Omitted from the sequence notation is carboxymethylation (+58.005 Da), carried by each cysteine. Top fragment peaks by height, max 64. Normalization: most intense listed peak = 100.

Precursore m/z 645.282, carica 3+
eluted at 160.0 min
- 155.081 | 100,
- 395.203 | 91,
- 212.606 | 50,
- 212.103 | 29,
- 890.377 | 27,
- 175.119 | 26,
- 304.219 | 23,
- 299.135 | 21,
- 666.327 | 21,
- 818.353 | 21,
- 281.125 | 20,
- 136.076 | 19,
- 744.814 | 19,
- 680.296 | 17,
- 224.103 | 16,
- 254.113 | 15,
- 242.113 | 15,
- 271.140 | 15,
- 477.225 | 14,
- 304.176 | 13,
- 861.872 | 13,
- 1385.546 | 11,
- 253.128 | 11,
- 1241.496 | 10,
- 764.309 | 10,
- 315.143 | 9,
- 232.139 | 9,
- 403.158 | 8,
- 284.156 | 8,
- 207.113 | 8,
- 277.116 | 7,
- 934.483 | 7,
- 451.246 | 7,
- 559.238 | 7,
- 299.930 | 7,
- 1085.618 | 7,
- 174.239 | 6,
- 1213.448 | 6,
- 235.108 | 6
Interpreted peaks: [(175.119, "y1+ +R"), (232.139, "y2+ +G"), (395.203, "y3+ +Y"), (666.327, "y5+ +RD"), (477.225, "y8++ +TAD"), (680.296, "y11++ +YQD"), (744.814, "y12++ +E"), (818.353, "y13++ +F"), (861.872, "y14++ +S"), (890.377, "y15++ +G"), (155.081, "b2+ +GP"), (212.103, "b3+ +G"), (299.135, "b4+ +S"), (281.125, "b4-H2O+"), (271.140, "a4+"), (207.113, "int. SF-CO"), (224.103, "int. PGS-H2O"), (235.108, "int. SF"), (242.113, "int. PGS"), (277.116, "int. FE"), (136.076, "imm. Y")]
Call: GPGSFEYQDTADRDYGR - very high
Explained intensity: 71%
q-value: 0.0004
Order not shown by the fragments: G1-P2, Y7-D9, T10-D12, R13-D14

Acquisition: The study covers Callithrix jacchus and Mus musculus. The sample: health: normal; time: adult; extract: postsynaptic density fraction. The proteins underwent trypsin digestion. How were the spectra acquired? On Q Exactive HF-X, using HCD.